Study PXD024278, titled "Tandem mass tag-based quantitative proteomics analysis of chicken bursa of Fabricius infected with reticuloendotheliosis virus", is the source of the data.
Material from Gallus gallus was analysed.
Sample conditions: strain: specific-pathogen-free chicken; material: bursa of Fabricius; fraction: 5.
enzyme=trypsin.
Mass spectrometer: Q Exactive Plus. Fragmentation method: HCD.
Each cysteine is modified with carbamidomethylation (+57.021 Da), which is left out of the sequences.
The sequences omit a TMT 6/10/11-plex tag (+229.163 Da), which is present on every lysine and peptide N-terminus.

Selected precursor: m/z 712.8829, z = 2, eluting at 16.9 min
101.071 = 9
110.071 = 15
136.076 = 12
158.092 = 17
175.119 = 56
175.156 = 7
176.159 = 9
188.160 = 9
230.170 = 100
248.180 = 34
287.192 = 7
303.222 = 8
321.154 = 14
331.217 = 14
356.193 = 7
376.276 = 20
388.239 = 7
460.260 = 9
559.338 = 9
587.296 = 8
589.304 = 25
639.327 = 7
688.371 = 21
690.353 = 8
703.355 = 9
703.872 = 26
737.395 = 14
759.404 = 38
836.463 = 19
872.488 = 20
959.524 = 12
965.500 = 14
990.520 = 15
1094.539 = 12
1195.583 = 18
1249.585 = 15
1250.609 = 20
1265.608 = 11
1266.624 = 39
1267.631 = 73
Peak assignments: [(101.07, "Imm-Q"), (136.08, "Imm-Y"), (158.09, "y1-NH3"), (175.12, "y1"), (230.17, "intact tag"), (303.22, "a1"), (321.15, "y2-NH3"), (331.22, "b1"), (460.26, "b2"), (589.30, "b3"), (688.37, "b4"), (703.87, "parent-H2O^2+"), (737.40, "y6"), (759.40, "b5"), (836.46, "y7"), (872.49, "b6"), (959.52, "b7"), (965.50, "y8"), (1094.54, "y9")]
Top candidate: TEEVALSQYR - 0.99
Molecular formula: C59[13C]4H102N15[15N]O21
Calculated monoisotopic mass: 1423.7510 Da
Matched intensity: 56%
Bond coverage: 8 of 9
Protein's organism: Gallus gallus
Neutral mass: 1423.751 Da
Residues whose order the peaks leave open: Q8-Y9